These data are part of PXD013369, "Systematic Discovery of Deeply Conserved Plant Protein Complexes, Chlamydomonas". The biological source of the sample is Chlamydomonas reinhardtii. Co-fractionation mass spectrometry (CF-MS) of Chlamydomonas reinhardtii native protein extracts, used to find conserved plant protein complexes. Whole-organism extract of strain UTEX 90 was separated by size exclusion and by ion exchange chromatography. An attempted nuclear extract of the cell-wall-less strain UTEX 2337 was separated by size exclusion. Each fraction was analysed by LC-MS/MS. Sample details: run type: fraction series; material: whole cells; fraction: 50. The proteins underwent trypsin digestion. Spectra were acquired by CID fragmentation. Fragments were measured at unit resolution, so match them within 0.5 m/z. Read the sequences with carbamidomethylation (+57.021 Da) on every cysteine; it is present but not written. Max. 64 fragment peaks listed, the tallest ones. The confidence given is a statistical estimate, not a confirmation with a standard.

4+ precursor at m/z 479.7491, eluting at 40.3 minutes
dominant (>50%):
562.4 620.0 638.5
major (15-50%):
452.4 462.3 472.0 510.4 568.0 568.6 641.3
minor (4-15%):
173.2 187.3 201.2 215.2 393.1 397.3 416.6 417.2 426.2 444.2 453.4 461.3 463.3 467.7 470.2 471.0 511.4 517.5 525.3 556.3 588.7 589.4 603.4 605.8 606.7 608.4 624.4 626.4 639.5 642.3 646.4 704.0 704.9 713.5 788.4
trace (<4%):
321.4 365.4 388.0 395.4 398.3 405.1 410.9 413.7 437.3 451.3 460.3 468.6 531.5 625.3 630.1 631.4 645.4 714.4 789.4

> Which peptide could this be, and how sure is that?
TLEFPIHHSNVMLYSK
Estimated probability: 99%
Other contenders: none close

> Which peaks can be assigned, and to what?
638.5 [b11 2+], 568.0 [y14 3+], 510.4 [y4], 462.3 [y8-H2O 2+], 641.3 [y5], 704.0 [b12 2+], 605.8 [y15 3+], 525.3 [y13 3+], 187.3 [a2], 397.3 [y3], 713.5 [y12 2+], 426.2 [b11 3+], 511.4 [y4 iso1], 215.2 [b2], 608.4 [y10 2+], 642.3 [y5 iso1], 398.3 [y3 iso1]

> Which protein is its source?
KOW domain-containing protein (CHLRE_16g652550v5, A8J9D9), residues 125 to 140.

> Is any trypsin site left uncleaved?
There are none.

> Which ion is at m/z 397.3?
The peak at m/z 397.3 is y3: the last 3 residues (YSK), charge 1+.

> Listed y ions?
y3, y4, y5, y10, y12, y13, y14 and y15.